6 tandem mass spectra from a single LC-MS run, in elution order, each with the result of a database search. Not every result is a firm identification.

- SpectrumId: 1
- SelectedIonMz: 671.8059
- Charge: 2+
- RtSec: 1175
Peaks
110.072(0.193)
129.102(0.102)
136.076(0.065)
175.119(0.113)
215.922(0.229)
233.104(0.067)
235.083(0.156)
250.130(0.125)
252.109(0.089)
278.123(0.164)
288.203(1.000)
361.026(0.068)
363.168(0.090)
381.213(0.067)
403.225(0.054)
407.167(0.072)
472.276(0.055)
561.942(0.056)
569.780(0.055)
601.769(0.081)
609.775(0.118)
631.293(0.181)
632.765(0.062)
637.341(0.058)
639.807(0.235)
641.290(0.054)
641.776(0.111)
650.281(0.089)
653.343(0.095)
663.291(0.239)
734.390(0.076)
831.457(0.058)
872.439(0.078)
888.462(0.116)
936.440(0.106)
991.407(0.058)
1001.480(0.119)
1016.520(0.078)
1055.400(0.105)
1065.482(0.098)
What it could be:
1) [+26.0157]-NHEEEM[+15.9949]KDLR	very likely
Bond coverage: 6 of 9
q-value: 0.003
Observed mass: 1341.597 Da
Explained peaks:
175.119 y1 +R
288.203 y2 +L
403.225 y3 +D
936.440 y7
1065.482 y8 +E
601.769 y9++ +H
278.123 b2 +[+26.0157]-NH
407.167 b3 +E
1055.400 b8
872.439 y7-CH4SO
1001.480 y8-CH4SO
991.407 b8-CH4SO
250.130 a2
639.807 precursor-CH4SO++
663.291 precursor-NH3++
110.072 Imm-H

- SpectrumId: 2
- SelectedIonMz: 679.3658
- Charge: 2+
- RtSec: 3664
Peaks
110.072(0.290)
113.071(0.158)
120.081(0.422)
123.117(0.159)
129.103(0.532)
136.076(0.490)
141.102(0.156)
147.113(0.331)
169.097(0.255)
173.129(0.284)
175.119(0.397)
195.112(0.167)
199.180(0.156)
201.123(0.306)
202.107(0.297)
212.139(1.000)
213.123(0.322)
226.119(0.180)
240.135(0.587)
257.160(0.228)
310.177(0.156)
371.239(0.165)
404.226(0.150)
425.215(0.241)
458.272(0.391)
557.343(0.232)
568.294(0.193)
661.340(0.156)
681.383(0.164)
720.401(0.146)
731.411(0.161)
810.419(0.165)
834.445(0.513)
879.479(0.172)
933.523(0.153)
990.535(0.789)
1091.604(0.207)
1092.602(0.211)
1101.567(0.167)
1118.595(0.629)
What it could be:
1) [+26.0157]-NVQGVNYVSPVR	very likely
Bond coverage: 9 of 11
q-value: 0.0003
Observed mass: 1356.717 Da
Explained peaks:
175.119 y1 +R
371.239 y3 +PV
458.272 y4 +S
557.343 y5 +V
720.401 y6 +Y
834.445 y7 +N
933.523 y8 +V
990.535 y9 +G
1118.595 y10 +Q
240.135 b2 +[+26.0157]-NV
425.215 b4 +QG
257.160 y2-NH3
1101.567 y10-NH3
113.071 a1
212.139 a2
136.076 Imm-Y

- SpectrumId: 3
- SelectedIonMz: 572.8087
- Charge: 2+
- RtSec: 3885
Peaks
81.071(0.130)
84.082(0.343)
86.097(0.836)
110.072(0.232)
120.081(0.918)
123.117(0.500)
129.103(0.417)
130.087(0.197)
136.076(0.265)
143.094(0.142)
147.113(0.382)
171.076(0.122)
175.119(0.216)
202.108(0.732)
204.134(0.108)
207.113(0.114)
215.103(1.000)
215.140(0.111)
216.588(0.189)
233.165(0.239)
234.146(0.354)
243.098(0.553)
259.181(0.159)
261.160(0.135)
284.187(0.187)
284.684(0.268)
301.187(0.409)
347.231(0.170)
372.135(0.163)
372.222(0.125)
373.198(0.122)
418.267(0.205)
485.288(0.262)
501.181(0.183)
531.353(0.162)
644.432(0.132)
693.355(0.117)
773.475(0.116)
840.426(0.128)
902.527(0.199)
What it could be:
1) [+26.0157]-SEEEILAISK	very likely
Bond coverage: 8 of 9
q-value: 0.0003
Observed mass: 1143.603 Da
Explained peaks:
147.113 y1 +K
234.146 y2 +S
347.231 y3 +I
418.267 y4 +A
531.353 y5 +L
644.432 y6 +I
773.475 y7 +E
902.527 y8 +E
243.098 b2 +[+26.0157]-SE
372.135 b3 +E
501.181 b4 +E
129.103 y1-H2O
130.087 y1-NH3
215.103 a2
84.082 Imm-K-NH3
86.097 Imm-L/I

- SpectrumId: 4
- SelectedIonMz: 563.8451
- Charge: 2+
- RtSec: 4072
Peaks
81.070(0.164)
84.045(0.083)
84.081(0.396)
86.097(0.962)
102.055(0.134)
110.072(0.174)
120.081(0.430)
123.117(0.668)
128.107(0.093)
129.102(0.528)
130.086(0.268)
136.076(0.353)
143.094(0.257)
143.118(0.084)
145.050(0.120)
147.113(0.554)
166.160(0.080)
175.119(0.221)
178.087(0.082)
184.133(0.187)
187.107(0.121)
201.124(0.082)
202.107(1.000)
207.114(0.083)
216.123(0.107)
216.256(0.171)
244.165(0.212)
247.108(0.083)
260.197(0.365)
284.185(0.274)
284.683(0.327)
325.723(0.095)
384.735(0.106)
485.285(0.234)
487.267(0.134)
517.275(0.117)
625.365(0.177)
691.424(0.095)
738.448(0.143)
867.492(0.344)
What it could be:
1) [+26.0157]-SRLELLELK	toss-up
Observed mass: 1125.676 Da
Explained peaks:
147.113 y1 +K
260.197 y2 +L
625.365 b5
738.448 b6 +L
867.492 b7 +E
129.102 y1-H2O
130.086 y1-NH3
84.045 Imm-E-H2O
84.081 Imm-K-NH3
86.097 Imm-L/I
102.055 Imm-E

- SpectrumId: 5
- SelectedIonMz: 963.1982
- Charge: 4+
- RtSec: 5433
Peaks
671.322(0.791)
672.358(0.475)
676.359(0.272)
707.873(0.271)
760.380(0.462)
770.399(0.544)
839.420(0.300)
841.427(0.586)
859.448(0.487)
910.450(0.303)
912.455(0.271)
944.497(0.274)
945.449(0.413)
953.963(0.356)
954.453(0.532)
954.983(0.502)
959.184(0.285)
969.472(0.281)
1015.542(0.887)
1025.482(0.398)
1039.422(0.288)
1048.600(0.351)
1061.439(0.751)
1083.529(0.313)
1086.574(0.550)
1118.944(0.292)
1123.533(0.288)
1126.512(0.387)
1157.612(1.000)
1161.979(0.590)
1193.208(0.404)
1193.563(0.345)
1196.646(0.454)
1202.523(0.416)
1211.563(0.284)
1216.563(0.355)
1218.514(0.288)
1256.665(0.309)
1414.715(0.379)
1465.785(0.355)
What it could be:
1) AMASINERPIIFALSNPTAQAEC[+57.0215]TAEDAYTLTEGR plus a calcium ion in place of two protons (+37.947 Da), site not determined	toss-up
Observed mass: 3848.764 Da
Explained peaks:
676.359 y6
839.420 y7 +Y
910.450 y8 +A
1025.482 y9 +D
1061.439 y19++
1161.979 y21++ +SN
1218.514 y22++ +L
1216.563 y33+++
1196.646 b11
672.358 b12++ +F
707.873 b13++ +A

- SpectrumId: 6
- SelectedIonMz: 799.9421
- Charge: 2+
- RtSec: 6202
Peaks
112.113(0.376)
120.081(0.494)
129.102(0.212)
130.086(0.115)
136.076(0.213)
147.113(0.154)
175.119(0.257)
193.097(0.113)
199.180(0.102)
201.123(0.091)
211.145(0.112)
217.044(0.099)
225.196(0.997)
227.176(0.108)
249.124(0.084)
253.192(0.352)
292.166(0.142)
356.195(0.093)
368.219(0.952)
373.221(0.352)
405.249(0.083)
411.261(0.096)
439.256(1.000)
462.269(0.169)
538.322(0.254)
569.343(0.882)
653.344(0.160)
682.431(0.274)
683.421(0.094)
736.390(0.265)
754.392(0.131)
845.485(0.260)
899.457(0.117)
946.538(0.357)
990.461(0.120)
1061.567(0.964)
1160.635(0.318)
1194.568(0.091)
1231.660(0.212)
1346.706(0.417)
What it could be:
1) [+26.0157]-LLDAVDTYIPVPTR	very likely
Bond coverage: 10 of 13
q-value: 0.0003
Observed mass: 1597.870 Da
Explained peaks:
175.119 y1 +R
373.221 y3 +PT
569.343 y5 +PV
682.431 y6 +I
845.485 y7 +Y
946.538 y8 +T
1061.567 y9 +D
1160.635 y10 +V
1231.660 y11 +A
1346.706 y12 +D
253.192 b2 +[+26.0157]-LL
368.219 b3 +D
439.256 b4 +A
538.322 b5 +V
356.195 y3-NH3
736.390 b7-H2O
899.457 b8-H2O
112.113 a1
225.196 a2
411.261 a4
211.145 internal IP
136.076 Imm-Y

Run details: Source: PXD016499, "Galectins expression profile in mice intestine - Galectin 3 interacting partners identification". The biological material was derived from Mus musculus. Experimental condition: strain: C57BL/6; material: jejunum enterocytes. Peptides were generated by digestion with trypsin. Peptide fragmentation: HCD.